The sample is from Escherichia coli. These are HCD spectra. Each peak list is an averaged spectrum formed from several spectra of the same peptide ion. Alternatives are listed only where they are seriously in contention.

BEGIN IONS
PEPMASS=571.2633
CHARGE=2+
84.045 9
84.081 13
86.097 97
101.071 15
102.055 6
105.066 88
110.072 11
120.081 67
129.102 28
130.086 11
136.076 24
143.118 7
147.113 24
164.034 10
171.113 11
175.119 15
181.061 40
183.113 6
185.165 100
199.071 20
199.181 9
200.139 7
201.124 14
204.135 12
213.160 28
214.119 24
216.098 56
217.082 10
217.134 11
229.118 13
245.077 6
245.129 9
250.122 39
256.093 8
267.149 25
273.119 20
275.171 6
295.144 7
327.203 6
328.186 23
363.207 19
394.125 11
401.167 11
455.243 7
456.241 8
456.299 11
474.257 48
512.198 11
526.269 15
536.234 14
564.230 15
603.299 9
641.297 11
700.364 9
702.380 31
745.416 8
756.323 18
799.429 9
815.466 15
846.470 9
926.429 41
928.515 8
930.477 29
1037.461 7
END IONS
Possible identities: {"SQGLDDYICK": "99%"}
Modifications: none | Chemical formula: C48H76N12O18S | Calculated mass: 1140.5121 Da | Share of listed intensity explained: 38%
Fragment assignments:
  84.045 imm Q-NH3
  84.081 imm K-NH3
  86.097 imm L/I
  101.071 imm Q
  129.102 y1-H2O
  130.086 y1-NH3
  136.076 imm Y
  147.113 y1
  199.071 b2-NH3
  216.098 b2
  250.122 y2
  256.093 b3-NH3
  273.119 b3
  363.207 y3
  394.125 int(DDY)
  401.167 int(GLDD)
  526.269 y4
  641.297 y5
  756.323 y6
  926.429 y8
  1037.461 y9-NH3